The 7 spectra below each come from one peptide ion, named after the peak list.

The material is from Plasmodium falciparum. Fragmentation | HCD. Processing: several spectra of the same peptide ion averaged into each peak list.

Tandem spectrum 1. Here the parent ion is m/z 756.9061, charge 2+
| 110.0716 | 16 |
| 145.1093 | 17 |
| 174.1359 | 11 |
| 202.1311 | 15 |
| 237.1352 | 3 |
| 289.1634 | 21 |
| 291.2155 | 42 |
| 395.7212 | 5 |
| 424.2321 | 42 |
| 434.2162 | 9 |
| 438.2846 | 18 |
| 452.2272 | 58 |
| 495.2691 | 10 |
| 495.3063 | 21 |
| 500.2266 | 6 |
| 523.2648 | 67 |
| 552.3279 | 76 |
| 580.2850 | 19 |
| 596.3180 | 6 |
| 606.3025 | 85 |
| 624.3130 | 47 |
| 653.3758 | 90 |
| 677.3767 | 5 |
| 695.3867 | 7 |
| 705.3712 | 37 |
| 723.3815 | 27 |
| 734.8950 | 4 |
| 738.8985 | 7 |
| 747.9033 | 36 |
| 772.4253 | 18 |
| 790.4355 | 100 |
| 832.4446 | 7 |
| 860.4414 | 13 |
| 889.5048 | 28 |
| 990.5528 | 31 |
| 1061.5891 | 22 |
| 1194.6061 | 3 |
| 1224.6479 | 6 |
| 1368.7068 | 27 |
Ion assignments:
y1 +K[iTRAQ4plex] 291.2155
y2 +F 438.2846
y3 +G 495.3063
y4 +G 552.3279
y5 +T 653.3758
y6 +H 790.4355
y6^2 395.7212
y7 +V 889.5048
y8 +T 990.5528
y9 +A 1061.5891
y10 +Y 1224.6479
b1 +[iTRAQ4plex]-G 202.1311
b2 +S 289.1634
b3 +Y 452.2272
b4 +A 523.2648
b5 +T 624.3130
b6 +V 723.3815
b7 +H 860.4414
y6-H2O 772.4253
b3-H2O 434.2162
b5-H2O 606.3025
b6-H2O 705.3712
a1 174.1359
a3 424.2321
a4 495.2691
a5 596.3180
a6 695.3867
a7 832.4446
precursor-H2O^2 747.9033
VH internal 237.1352
Imm-H 110.0716
cleaved tag 145.1093
Peptide candidates:
1. [iTRAQ4plex]-GSYATVHTGGFK[iTRAQ4plex]: 99%
Modified residues: an iTRAQ 4-plex tag on the N-terminus and an iTRAQ 4-plex tag on K12

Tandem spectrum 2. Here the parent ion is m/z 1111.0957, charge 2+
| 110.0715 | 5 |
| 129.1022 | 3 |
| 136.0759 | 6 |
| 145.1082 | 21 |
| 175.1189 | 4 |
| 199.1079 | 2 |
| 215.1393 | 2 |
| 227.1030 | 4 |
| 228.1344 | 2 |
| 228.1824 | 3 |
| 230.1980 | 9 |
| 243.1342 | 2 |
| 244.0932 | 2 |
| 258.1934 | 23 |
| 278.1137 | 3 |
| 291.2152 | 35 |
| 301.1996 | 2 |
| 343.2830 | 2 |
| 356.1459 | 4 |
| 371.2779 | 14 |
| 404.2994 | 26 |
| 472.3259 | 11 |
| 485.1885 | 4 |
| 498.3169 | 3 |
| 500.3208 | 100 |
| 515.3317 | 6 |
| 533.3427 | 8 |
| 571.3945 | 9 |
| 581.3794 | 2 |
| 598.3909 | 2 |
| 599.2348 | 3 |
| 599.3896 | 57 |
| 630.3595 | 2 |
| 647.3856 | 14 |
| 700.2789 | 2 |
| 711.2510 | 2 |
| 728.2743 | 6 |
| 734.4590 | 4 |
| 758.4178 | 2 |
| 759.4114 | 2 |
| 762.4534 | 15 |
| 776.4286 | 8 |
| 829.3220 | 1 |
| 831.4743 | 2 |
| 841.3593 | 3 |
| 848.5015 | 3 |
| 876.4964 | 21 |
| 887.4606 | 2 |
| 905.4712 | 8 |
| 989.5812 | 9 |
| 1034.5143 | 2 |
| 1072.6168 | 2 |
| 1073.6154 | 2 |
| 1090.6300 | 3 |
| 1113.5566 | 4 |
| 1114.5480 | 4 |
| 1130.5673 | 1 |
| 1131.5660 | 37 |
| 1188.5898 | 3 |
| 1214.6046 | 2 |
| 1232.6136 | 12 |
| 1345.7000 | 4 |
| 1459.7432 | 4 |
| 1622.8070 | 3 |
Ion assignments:
y1 +K[iTRAQ4plex] 291.2152
y2 +L 404.2994
y3 +E 533.3427
y4 +N 647.3856
y5 +E 776.4286
y6 +E 905.4712
y7 +E 1034.5143
y8 +P 1131.5660
y9 +T 1232.6136
y10 +L 1345.7000
y11 +N 1459.7432
y12 +Y 1622.8070
b1 +[iTRAQ4plex]-L 258.1934
b2 +L 371.2779
b3 +E 500.3208
b4 +V 599.3896
b5 +Y 762.4534
b6 +N 876.4964
b7 +L 989.5812
b8 +T 1090.6300
y3-H2O 515.3317
y4-NH3 630.3595
y5-H2O 758.4178
y6-H2O 887.4606
y8-H2O 1113.5566
y8-NH3 1114.5480
y9-H2O 1214.6046
b4-H2O 581.3794
b8-H2O 1072.6168
a1 230.1980
a2 343.2830
a3 472.3259
a4 571.3945
a5 734.4590
a6 848.5015
TP internal 199.1079
LT internal 215.1393
PE internal 227.1030
NL internal 228.1344
LE internal 243.1342
EN internal 244.0932
YN internal 278.1137
PEE internal 356.1459
PEEE internal 485.1885
PEEEN internal 599.2348
PEEENE internal 728.2743
Imm-Y 136.0759
cleaved tag 145.1082
y5-H2O+i 759.4114
b8-H2O+i 1073.6154
Peptide candidates:
1. [iTRAQ4plex]-LLEVYNLTPEEENELK[iTRAQ4plex]: 99%
Modified residues: an iTRAQ 4-plex tag on the N-terminus and an iTRAQ 4-plex tag on K16

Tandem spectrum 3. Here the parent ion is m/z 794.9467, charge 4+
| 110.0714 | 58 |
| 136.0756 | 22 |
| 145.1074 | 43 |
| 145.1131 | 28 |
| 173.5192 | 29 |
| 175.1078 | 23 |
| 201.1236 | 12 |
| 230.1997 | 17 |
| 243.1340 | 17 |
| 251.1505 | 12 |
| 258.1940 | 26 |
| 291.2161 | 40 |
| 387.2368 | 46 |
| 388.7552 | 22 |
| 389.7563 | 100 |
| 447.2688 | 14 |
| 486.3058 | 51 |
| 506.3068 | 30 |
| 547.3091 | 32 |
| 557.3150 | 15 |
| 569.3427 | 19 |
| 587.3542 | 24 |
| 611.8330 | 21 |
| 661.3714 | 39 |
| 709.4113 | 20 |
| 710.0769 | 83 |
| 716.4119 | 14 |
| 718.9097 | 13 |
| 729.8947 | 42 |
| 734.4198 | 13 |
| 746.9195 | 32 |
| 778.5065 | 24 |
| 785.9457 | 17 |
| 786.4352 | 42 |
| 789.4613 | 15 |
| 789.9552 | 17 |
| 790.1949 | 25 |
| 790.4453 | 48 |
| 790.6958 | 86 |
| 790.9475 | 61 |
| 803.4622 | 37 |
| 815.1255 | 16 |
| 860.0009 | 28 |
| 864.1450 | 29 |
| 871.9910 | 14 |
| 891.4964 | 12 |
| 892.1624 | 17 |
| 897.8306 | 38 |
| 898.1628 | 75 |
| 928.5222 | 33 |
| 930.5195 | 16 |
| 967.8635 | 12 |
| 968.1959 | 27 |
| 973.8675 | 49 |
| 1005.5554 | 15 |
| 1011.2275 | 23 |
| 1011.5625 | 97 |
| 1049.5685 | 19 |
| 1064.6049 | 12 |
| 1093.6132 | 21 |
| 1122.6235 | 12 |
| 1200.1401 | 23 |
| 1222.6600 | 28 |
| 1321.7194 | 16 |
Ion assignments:
y1 +K[iTRAQ4plex] 291.2161
y4 +GTG 506.3068
y5 +K[iTRAQ4plex] 778.5065
y5^2 389.7563
y6^2 +D 447.2688
y8 +AE 1093.6132
y8^2 547.3091
y9 +E 1222.6600
y9^2 611.8330
y11^2 +HV 729.8947
y12^2 +L 786.4352
y16^2 1064.6049
y16^3 710.0769
y19^3 +TVD 815.1255
y20^3 +F 864.1450
y21^3 +T 897.8306
y23^3 +EV 973.8675
b1 +[iTRAQ4plex]-I 258.1940
b2 +E 387.2368
b3 +V 486.3058
b4 +T 587.3542
b5 +F 734.4198
b8 +TVD 1049.5685
b11^2 +K[iTRAQ4plex]NG 746.9195
b12^2 +I 803.4622
b13^2 +L 860.0009
b14^2 +H 928.5222
b19^2 1200.1401
y7-NH3 1005.5554
b4-H2O 569.3427
b5-H2O 716.4119
a1 230.1997
precursor-H2O^4 790.4453
precursor-NH3^4 790.6958
VT internal 201.1236
LH internal 251.1505
Imm-H 110.0714
cleaved tag 145.1074
precursor-NH3^4+i 790.9475
y21^3+i 898.1628
Peptide candidates:
1. [iTRAQ4plex]-IEVTFTVDK[iTRAQ4plex]NGILHVEAEDK[iTRAQ4plex]GTGK[iTRAQ4plex]: 99%
Modified residues: an iTRAQ 4-plex tag on the N-terminus, an iTRAQ 4-plex tag on K9, an iTRAQ 4-plex tag on K20 and an iTRAQ 4-plex tag on K24

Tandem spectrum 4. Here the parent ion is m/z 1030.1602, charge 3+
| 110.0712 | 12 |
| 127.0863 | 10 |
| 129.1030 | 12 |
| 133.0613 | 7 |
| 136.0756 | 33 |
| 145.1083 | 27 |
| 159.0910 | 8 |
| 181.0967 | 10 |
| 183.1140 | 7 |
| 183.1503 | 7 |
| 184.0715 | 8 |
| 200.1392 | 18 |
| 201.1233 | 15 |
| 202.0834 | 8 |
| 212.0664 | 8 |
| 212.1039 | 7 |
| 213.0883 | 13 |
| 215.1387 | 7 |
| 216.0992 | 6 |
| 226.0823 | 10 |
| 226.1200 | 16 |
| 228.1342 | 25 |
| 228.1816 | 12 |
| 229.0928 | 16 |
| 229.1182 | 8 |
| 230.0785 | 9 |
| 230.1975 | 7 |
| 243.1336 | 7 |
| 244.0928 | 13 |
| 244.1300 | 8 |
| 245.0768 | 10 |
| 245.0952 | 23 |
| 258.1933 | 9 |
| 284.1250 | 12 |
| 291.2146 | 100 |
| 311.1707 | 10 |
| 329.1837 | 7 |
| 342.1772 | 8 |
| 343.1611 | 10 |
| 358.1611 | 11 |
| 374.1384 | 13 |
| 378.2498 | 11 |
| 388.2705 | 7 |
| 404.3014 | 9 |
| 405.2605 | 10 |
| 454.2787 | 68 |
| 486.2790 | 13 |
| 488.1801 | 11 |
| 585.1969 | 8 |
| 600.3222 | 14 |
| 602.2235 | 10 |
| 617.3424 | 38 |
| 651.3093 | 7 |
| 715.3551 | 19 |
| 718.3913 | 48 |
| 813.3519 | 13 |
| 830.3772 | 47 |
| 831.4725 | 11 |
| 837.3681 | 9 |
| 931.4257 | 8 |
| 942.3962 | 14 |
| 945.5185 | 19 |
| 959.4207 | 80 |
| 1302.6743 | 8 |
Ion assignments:
y1 +K[iTRAQ4plex] 291.2146
y2 +Y 454.2787
y3 +Y 617.3424
y4 +T 718.3913
y5 +I 831.4725
y6 +N 945.5185
y9 +EDI 1302.6743
b1 +[iTRAQ4plex]-L 258.1933
b3 +NN 486.2790
b4 +N 600.3222
b5 +D 715.3551
b6 +D 830.3772
b7 +E 959.4207
b6-NH3 813.3519
b7-NH3 942.3962
a1 230.1975
a7 931.4257
NL-CO internal 200.1392
DI-CO internal 201.1233
ND-CO internal 202.0834
IT internal 215.1387
EN-CO internal 216.0992
EN-H2O internal 226.0823
NL internal 228.1342
NN internal 229.0928
DI internal 229.1182
ND internal 230.0785
LE internal 243.1336
EN internal 244.0928
DE internal 245.0768
PM[Oxidation] internal 245.0952
NIT-H2O internal 311.1707
NIT internal 329.1837
NNL internal 342.1772
DIN internal 343.1611
LED internal 358.1611
EPM[Oxidation] internal 374.1384
PM[Oxidation]EN internal 488.1801
PM[Oxidation]ENN internal 602.2235
Imm-Y 136.0756
cleaved tag 145.1083
Peptide candidates:
1. [iTRAQ4plex]-LNNNDDEPM[Oxidation]ENNLLEDINITYYK[iTRAQ4plex]: 99%
Modified residues: an iTRAQ 4-plex tag on the N-terminus, oxidation on M9 and an iTRAQ 4-plex tag on K23

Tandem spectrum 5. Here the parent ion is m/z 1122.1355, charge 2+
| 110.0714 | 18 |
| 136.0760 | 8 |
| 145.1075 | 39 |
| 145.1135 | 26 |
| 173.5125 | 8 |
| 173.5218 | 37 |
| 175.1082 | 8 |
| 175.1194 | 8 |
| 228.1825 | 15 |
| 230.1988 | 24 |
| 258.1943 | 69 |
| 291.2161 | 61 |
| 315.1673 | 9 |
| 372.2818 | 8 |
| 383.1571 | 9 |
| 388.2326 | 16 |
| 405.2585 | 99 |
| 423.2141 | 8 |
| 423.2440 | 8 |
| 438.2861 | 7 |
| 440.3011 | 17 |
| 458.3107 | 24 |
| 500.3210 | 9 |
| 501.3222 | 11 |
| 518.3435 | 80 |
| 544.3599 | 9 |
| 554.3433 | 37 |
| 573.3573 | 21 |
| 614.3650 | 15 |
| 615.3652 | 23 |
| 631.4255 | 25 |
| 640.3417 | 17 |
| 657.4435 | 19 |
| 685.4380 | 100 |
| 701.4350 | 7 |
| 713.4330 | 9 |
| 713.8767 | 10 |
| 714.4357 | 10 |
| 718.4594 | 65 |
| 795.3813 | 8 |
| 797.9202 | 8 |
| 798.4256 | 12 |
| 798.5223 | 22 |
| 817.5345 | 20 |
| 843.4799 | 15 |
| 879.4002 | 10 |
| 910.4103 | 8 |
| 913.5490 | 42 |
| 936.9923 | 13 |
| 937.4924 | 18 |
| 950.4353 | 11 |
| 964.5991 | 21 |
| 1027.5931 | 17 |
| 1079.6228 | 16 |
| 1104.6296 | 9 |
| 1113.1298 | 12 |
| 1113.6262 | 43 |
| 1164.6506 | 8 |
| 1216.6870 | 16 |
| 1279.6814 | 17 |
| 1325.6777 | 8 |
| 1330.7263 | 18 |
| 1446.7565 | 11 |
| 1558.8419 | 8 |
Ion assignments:
y1 +K[iTRAQ4plex] 291.2161
y2 +N 405.2585
y3 +I 518.3435
y4 +I 631.4255
y5 +S 718.4594
y6 +V 817.5345
y7 +F 964.5991
y8 +D 1079.6228
y9 +H 1216.6870
y10 +N 1330.7263
y12 +LD 1558.8419
b1 +[iTRAQ4plex]-L 258.1943
b3 +IS 458.3107
b5 +NL 685.4380
b6 +L 798.5223
b7 +D 913.5490
b8 +N 1027.5931
b9 +H 1164.6506
b10 +D 1279.6814
b10^2 640.3417
b11^2 +F 713.8767
y2-NH3 388.2326
y5-NH3 701.4350
b3-H2O 440.3011
b4-H2O 554.3433
b13-H2O^2 797.9202
a1 230.1988
a5 657.4435
precursor-H2O^2 1113.1298
precursor-NH3^2 1113.6262
ISN internal 315.1673
Imm-H 110.0714
cleaved tag 145.1075
b13-H2O^2+i 798.4256
Peptide candidates:
1. [iTRAQ4plex]-LISNLLDNHDFVSIINK[iTRAQ4plex]: 99%
Modified residues: an iTRAQ 4-plex tag on the N-terminus and an iTRAQ 4-plex tag on K17

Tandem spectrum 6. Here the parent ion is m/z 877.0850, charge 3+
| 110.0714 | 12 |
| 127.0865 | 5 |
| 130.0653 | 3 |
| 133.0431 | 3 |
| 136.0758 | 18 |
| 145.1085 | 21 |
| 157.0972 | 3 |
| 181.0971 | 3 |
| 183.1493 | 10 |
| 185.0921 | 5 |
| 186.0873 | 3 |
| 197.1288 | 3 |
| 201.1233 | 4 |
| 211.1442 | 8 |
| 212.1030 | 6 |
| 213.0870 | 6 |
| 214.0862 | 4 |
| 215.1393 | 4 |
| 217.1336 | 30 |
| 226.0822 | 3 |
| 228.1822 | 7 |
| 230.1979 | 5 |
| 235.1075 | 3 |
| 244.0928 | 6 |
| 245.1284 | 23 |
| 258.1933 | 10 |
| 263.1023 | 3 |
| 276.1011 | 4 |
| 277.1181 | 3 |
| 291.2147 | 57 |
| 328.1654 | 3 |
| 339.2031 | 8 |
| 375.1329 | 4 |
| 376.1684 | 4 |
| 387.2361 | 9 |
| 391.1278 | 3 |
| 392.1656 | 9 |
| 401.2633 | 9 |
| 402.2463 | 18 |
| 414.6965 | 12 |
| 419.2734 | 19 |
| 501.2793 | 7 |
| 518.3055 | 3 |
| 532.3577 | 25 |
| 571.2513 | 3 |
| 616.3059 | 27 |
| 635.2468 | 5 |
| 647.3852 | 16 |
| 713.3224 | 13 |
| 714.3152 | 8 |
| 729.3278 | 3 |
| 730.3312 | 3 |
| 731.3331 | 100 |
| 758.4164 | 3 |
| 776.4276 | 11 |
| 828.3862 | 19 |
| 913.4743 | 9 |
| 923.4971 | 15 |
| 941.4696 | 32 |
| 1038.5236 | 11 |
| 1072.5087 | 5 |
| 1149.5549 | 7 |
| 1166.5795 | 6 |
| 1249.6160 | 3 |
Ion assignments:
y1 +K[iTRAQ4plex] 291.2147
y2 +Q 419.2734
y3 +I 532.3577
y4 +D 647.3852
y5 +E 776.4276
y6 +F 923.4971
y7 +D 1038.5236
y8 +Q 1166.5795
b1 +[iTRAQ4plex]-I 258.1933
b2 +E 387.2361
b3 +N 501.2793
b4 +D 616.3059
b5 +D 731.3331
b6 +P 828.3862
b7 +L 941.4696
b8 +M 1072.5087
y2-H2O 401.2633
y2-NH3 402.2463
y5-H2O 758.4164
y8-NH3 1149.5549
y9-CH4SO 1249.6160
b5-H2O 713.3224
a1 230.1979
a7 913.4743
PL-CO internal 183.1493
DP-CO internal 185.0921
PL internal 211.1442
DP internal 213.0870
LM-CO internal 217.1336
EN-H2O internal 226.0822
DF-CO internal 235.1075
EN internal 244.0928
LM internal 245.1284
DF internal 263.1023
M[Oxidation]Q internal 276.1011
FE internal 277.1181
MPF internal 376.1684
M[Oxidation]QD internal 391.1278
PFM[Oxidation] internal 392.1656
PFM[Oxidation]QD internal 635.2468
cleaved tag 145.1085
b5-H2O+i 714.3152
Peptide candidates:
1. [iTRAQ4plex]-IENDDPLMPFM[Oxidation]QDFEDIQK[iTRAQ4plex]: 90%
2. [iTRAQ4plex]-IENDDPLM[Oxidation]PFMQDFEDIQK[iTRAQ4plex]: 5%
Modified residues: an iTRAQ 4-plex tag on the N-terminus, oxidation on M11 and an iTRAQ 4-plex tag on K19

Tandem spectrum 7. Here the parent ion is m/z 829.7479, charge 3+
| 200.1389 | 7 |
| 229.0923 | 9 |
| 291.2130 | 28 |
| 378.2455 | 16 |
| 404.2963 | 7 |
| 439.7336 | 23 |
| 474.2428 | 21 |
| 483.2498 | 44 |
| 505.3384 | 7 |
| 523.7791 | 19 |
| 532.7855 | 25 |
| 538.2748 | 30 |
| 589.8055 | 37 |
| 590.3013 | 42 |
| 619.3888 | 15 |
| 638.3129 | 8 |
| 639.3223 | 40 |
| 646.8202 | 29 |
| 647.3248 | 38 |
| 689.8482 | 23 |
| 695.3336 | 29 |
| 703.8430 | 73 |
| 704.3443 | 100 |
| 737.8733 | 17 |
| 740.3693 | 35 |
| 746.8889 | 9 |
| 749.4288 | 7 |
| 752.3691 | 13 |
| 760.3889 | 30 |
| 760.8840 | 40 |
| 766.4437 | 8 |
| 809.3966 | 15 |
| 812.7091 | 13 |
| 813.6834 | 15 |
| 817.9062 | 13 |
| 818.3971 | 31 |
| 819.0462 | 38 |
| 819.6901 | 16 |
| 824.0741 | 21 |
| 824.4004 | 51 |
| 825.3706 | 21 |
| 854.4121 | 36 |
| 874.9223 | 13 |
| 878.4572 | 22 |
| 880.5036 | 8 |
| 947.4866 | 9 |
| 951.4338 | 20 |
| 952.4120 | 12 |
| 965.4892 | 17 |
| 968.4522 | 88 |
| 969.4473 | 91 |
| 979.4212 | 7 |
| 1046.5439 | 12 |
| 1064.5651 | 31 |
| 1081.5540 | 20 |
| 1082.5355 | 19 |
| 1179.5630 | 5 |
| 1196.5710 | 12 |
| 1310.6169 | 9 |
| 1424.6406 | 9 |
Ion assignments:
y1 +K[iTRAQ4plex] 291.2130
y2 +S 378.2455
y3 +C[Carbamidomethyl] 538.2748
y4 +T 639.3223
y5 +T 740.3693
y6 +N 854.4121
y7 +N 968.4522
b5 878.4572
b5^2 439.7336
b6 +S 965.4892
b6^2 483.2498
b7 +V 1064.5651
b7^2 532.7855
b8^2 +N 589.8055
b9^2 +N 646.8202
b10^2 +N 703.8430
b11^2 +I 760.3889
y7-NH3 951.4338
b6-H2O 947.4866
b6-H2O^2 474.2428
b7-H2O 1046.5439
b7-H2O^2 523.7791
b9-NH3^2 638.3129
b10-NH3^2 695.3336
precursor-NH3^3 824.0741
NN internal 229.0923
b8^2+i 590.3013
b9^2+i 647.3248
b10^2+i 704.3443
b11^2+i 760.8840
precursor-NH3^3+i 824.4004
y7+i 969.4473
Peptide candidates:
1. [iTRAQ4plex]-K[iTRAQ4plex]SNMESVNNNINNTTC[Carbamidomethyl]SK[iTRAQ4plex]: 99%
Modified residues: an iTRAQ 4-plex tag on the N-terminus, an iTRAQ 4-plex tag on K1, carbamidomethylation on C16 and an iTRAQ 4-plex tag on K18